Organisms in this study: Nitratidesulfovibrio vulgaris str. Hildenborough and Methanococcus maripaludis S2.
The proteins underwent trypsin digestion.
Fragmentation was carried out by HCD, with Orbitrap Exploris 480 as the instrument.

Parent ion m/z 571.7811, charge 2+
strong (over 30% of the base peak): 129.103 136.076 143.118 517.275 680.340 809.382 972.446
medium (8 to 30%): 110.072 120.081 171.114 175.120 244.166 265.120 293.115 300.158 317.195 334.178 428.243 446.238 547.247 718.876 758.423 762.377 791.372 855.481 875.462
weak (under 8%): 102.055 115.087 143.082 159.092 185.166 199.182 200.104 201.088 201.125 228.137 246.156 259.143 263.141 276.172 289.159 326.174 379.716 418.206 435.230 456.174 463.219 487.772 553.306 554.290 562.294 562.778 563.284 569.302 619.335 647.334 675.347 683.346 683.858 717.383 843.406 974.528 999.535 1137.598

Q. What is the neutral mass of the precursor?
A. The calculation (m/z − 1.00728) × 2 returns 1141.548 Da.

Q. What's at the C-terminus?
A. Arginine, R.

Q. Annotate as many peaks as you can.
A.
  102.055 immonium E
  115.087 internal-AA-CO
  136.076 immonium Y
  143.082 internal-AA
  143.118 a2
  171.114 b2
  175.120 y1
  201.088 internal-AE
  246.156 y2
  259.143 y5(2+)
  265.120 internal-YE-CO
  293.115 internal-YE
  317.195 y3
  334.178 b3
  446.238 y4
  463.219 b4
  517.275 y5
  562.778 p-H2O(2+)
  563.284 p-H2O(2+) 13C
  680.340 y6
  791.372 y7-H2O
  809.382 y7
  972.446 y8

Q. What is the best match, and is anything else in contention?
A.
1. GLYEYAEAAR: confident, 99%

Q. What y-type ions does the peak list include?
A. y1, y2, y3, y4, y5, y6, y7 and y8.

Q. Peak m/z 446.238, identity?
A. m/z: 446.238 | Ion: y4 | Description: the last 4 residues (EAAR), charge 1+

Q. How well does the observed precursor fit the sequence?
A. Theory gives m/z 571.7775; the error is then +6.3 ppm.

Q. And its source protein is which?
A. Glycosyl transferase, group 1 family protein (DVU_0328, Q72F86, Nitratidesulfovibrio vulgaris), residues 208 to 217.